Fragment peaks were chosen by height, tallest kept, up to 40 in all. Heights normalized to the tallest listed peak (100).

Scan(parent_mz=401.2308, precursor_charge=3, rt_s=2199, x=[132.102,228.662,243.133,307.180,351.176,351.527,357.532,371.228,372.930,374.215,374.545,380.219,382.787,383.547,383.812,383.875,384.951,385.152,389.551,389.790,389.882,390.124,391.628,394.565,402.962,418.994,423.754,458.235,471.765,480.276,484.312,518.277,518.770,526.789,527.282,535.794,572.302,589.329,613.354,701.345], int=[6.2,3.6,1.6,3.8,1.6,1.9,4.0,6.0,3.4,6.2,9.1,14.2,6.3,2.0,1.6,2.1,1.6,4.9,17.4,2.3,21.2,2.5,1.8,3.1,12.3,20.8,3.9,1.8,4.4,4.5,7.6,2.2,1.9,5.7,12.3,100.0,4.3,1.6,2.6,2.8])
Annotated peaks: 132.102 [y1+ +L], 589.329 [y5+], 371.228 [b3+ +KEL], 484.312 [b4+ +I], 613.354 [b5+ +E], 307.180 [b5++], 471.765 [b8++ +KNS], 535.794 [b9++ +Q], 243.133 [y2-NH3+], 572.302 [y5-NH3+], 701.345 [y6-NH3+], 351.176 [y6-NH3++], 526.789 [b9-H2O++], 527.282 [b9-NH3++], 458.235 [KNSQ internal]
Suggested sequence: KELIEKNSQL
Reliability: 99%
Alternatives: none close
Elemental formula: C52H92N14O18; Matched intensity: 51%; Backbone bonds with an ion: 5 of 9; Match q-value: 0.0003; Taxon: Homo sapiens; Order not fixed by the main ion series: K1-L3, K6-S8

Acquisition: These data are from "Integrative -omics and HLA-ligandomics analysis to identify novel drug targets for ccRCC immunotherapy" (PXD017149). Organism(s): Homo sapiens. Protease digestion: not performed. Measured on LTQ Orbitrap (CID).